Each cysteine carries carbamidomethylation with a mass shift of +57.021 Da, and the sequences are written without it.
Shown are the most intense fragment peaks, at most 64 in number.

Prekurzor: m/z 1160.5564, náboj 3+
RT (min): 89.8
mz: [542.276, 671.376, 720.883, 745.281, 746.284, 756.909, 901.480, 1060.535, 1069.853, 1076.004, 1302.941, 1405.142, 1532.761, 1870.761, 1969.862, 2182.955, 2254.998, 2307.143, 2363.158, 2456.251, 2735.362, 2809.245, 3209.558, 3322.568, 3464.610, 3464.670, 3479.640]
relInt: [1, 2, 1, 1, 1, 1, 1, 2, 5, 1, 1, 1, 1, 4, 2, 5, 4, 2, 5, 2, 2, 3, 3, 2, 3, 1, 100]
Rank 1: unassigned

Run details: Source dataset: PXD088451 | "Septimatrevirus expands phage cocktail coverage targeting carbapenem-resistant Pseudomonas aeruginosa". Proteins were digested with trypsin. Instrument: timsTOF HT.